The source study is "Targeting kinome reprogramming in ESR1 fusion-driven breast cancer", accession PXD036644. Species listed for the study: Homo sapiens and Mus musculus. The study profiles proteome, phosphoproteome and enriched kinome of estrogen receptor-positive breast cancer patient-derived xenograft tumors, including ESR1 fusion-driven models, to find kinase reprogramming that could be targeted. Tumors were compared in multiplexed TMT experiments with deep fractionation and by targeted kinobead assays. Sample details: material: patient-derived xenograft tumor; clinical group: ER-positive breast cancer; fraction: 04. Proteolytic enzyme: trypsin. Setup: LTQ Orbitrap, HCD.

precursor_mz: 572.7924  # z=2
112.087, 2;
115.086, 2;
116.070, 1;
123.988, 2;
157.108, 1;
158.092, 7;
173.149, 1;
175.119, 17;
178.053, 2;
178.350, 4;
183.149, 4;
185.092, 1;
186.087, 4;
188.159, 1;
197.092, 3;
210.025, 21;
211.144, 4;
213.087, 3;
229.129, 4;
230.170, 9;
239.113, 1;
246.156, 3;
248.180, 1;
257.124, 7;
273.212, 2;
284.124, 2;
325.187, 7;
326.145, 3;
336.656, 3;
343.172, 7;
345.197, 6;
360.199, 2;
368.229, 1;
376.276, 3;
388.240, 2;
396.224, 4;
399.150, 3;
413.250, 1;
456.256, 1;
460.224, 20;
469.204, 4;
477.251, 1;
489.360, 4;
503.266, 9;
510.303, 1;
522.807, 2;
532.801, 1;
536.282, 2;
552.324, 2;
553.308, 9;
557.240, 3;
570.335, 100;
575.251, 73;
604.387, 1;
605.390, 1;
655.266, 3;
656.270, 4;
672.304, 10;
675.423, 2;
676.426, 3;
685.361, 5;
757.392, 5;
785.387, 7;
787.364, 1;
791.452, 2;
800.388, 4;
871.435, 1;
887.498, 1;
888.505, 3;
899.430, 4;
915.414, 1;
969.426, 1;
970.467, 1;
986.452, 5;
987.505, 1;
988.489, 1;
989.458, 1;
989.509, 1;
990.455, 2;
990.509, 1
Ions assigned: 175.119 [y1] | 246.156 [y2] | 360.199 [y3] | 570.335 [y5] | 685.361 [y6] | 800.388 [y7] | 345.197 [b1] | 460.224 [b2] | 575.251 [b3] | 672.304 [b4] | 785.387 [b5] | 899.430 [b6] | 970.467 [b7] | 157.108 [y1-18] | 158.092 [y1-17] | 229.129 [y2-17] | 343.172 [y3-17] | 456.256 [y4-17] | 553.308 [y5-17] | 557.240 [b3-18] | 757.392 [a5] | 871.435 [a6] | 183.149 [int. PL-28] | 185.092 [int. DP-28] | 186.087 [int. NA] | 211.144 [int. PL] | 213.087 [int. DP] | 325.187 [int. PLN] | 396.224 [int. PLNA] | 112.087 [Imm-R-17] | 230.170 [cleaved tag]
Suggested sequence: [+229.1629]-DDDPLNAR
How sure: 99%
Mods: a TMT 6/10/11-plex tag on the N-terminus
Elemental formula: C44[13C]4H78N13[15N]O18
Precursor error: -1.8 ppm